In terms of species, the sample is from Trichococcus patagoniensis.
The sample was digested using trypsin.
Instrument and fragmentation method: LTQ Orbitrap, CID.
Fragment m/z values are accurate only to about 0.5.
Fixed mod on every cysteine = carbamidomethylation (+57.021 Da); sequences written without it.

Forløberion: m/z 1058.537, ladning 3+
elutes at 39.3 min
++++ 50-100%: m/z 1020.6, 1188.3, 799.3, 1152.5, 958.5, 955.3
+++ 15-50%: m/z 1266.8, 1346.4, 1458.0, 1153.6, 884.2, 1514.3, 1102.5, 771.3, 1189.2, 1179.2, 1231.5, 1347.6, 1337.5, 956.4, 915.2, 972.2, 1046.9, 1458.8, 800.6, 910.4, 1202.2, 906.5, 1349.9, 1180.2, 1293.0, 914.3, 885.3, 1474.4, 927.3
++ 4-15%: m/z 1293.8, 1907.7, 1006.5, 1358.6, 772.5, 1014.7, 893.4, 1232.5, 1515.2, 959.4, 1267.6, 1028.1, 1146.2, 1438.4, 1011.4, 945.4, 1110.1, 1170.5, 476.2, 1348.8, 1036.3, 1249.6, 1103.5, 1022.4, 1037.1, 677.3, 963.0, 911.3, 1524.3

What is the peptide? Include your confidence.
{"DADRLAELAFEDQCTTANPKQPLISELK": "99%"}

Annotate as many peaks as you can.
476.2 (y4); 771.3 (b7); 799.3 (y7); 884.2 (b8); 885.3 (b8 isotope); 914.3 (y16++); 927.3 (y8); 945.4 (b17-H2O++); 955.3 (b9); 956.4 (b9 isotope); 958.5 (y25+++); 963.0 (y17-H2O++); 972.2 (y17++ or b26+++); 1011.4 (b18++); 1020.6 (y27+++); 1036.3 (y18++); 1102.5 (b10); 1103.5 (b10 isotope); 1110.1 (y19++); 1152.5 (y10); 1153.6 (y10 isotope); 1188.3 (b21++); 1202.2 (y21++); 1231.5 (b11); 1232.5 (b11 isotope); 1249.6 (y11-NH3); 1266.8 (y22++ or y11); 1293.0 (b23++ or y23-H2O++); 1337.5 (y12); 1346.4 (b12); 1347.6 (b12 isotope); 1358.6 (y24++); 1458.0 (b26++); 1474.4 (b13); 1514.3 (b27++); 1907.7 (b17)